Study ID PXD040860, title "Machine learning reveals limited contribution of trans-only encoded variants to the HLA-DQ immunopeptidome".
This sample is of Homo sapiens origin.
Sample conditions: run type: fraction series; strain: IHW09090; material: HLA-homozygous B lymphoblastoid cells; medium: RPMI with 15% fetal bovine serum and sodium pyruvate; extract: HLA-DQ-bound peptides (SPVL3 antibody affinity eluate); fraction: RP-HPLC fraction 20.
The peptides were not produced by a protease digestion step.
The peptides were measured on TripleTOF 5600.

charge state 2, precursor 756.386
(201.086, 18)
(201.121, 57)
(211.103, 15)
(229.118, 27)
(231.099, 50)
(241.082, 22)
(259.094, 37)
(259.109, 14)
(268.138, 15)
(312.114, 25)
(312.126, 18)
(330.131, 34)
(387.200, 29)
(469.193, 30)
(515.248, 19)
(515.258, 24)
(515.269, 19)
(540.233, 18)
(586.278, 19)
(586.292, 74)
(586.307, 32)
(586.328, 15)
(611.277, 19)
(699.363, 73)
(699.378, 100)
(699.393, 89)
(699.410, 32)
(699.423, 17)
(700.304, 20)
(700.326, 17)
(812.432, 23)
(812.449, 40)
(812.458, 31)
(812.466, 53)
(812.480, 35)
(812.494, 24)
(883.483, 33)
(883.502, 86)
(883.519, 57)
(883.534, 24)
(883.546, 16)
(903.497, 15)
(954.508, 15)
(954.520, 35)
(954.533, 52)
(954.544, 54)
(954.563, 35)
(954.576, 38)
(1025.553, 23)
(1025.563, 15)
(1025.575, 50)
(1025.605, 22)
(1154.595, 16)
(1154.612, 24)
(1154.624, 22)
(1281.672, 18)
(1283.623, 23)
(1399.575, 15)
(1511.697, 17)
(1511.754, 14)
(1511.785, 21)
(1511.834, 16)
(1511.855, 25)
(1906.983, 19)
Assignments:
| m/z | ion |
|---|---|
| 201.121 | a2 |
| 229.118 | b2 |
| 231.099 | y2 |
| 330.131 | EEA internal |
| 387.200 | y3 |
| 469.193 | b4-H2O |
| 515.258 | y4 |
| 540.233 | b5-H2O |
| 586.292 | y5 |
| 611.277 | b6-H2O |
| 699.378 | y6 |
| 700.304 | b7 |
| 812.466 | y7 |
| 883.502 | y8 |
| 954.533 | y9 |
| 1025.575 | y10 |
| 1154.612 | y11 |
| 1281.672 | b12 |
Suggested sequence: EVEEAAAIIAQRPD, 0.99
Mods: none
Calculated mass: 1510.7627 Da
Bond coverage: 11 of 13
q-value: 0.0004
Species: Homo sapiens
Stretches of unproven order: E1-V2, P13-D14